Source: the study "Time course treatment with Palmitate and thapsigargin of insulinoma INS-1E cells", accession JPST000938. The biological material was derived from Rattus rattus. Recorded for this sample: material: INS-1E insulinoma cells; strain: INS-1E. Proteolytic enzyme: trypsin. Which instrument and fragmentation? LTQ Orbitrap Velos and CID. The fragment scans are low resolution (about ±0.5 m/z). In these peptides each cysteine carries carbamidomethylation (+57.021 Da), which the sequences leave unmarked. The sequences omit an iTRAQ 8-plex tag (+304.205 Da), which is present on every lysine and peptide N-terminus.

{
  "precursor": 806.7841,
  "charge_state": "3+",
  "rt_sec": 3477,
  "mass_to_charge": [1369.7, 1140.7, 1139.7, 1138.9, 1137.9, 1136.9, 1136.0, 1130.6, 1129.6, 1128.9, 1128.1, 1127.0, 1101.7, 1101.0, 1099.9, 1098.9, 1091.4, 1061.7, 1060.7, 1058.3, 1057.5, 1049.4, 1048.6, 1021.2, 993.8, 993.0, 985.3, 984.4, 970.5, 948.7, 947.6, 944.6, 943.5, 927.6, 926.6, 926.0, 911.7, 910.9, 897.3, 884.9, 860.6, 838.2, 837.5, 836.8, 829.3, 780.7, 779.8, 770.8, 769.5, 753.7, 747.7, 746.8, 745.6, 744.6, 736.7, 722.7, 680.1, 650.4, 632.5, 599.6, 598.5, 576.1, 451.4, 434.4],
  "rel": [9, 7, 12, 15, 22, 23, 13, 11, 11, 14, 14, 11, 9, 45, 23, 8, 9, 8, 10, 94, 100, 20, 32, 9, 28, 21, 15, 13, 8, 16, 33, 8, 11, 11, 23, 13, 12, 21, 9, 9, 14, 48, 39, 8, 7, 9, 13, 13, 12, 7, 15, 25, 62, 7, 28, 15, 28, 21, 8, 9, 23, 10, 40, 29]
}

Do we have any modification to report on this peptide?
Nope.

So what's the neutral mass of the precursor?
2417.330 Da, where the mass equals 3 times (m/z − 1.00728).

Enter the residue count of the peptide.
It has 12 residues.

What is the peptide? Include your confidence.
ESEFEKLSDFFK (confidence 99%)

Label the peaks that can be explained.
434.4 b1 or y1-NH3 | 451.4 y1 | 598.5 y2 | 599.6 y2 13C | 650.4 b3 | 680.1 b6++ | 736.7 b7++ | 745.6 y3 | 746.8 y3 13C | 769.5 a4 | 837.5 b9++ | 860.6 y4 | 926.6 b5 | 927.6 b5 13C | 947.6 y5 | 948.7 y5 13C | 1060.7 y6 | 1061.7 y6 13C

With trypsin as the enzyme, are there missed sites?
Missed sites: 1, after K6.

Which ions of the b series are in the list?
b3, b5, b6, b7 and b9.

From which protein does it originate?
FACT complex subunit SSRP1 (Ssrp1, Q04931, Rattus norvegicus), residues 79 to 90.